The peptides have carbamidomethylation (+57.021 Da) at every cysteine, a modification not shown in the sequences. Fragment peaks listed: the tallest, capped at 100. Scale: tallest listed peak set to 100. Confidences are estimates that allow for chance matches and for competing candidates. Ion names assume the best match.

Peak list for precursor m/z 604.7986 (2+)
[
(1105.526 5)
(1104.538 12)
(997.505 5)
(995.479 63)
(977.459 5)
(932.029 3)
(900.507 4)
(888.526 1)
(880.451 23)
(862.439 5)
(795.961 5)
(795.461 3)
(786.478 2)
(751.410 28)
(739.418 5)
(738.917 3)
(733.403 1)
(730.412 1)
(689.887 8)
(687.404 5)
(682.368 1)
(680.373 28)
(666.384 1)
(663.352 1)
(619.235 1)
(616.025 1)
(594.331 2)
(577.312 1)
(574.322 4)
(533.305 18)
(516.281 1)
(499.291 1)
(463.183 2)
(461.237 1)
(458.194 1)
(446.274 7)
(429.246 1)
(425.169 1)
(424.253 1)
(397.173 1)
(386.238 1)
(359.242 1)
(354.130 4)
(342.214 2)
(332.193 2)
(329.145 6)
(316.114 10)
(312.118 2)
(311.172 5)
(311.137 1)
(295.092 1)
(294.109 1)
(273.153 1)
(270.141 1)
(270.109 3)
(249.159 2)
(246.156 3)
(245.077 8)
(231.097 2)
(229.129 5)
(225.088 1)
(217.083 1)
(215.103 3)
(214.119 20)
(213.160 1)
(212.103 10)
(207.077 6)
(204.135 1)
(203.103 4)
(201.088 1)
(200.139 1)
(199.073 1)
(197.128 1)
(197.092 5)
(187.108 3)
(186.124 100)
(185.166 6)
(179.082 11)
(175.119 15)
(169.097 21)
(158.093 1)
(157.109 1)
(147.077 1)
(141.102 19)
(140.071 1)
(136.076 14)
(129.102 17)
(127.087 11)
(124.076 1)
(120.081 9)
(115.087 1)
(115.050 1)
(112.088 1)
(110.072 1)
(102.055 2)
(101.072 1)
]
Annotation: 102.055 is imm. E, 112.088 is imm. R-NH3, 120.081 is imm. F, 157.109 is y1-H2O, 158.093 is y1-NH3, 175.119 is y1, 186.124 is a2, 187.108 is int. VD-CO, 197.092 is b2-NH3, 201.088 is int. EA, 214.119 is b2, 215.103 is int. VD, 217.083 is int. DE-CO, 229.129 is y2-NH3, 245.077 is int. DE, 246.156 is y2, 311.137 is b3-H2O, 312.118 is b3-NH3, 316.114 is int. DEA, 329.145 is b3, 342.214 is y3-NH3, 359.242 is y3, 429.246 is y4-NH3, 446.274 is y4, 463.183 is int. DEAF, 516.281 is y5-NH3, 533.305 is y5, 663.352 is y6-NH3, 680.373 is y6, 733.403 is y7-H2O, 751.410 is y7, 862.439 is y8-H2O, 880.451 is y8, 995.479 is y9
Best hit: NVDEAFSSLAR [0.99]
Formula: C51H81N15O19
Share of listed intensity explained: 61%
Backbone bonds with an ion: 9 of 10
Protein: Ras-related protein Rab-13 (RAB13, P51153)
Observed mass: 1207.583 Da
Order not shown by the fragments: N1-V2

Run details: The origin of the sample is Homo sapiens. Experimental condition: material: primary macrophages; treatment: uninfected; time: 6 h; extract: phosphopeptide enrichment (iron affinity); method: Q Exactive positive DDA top10 HCD, 110 min gradient. Precursor fragmentation: HCD.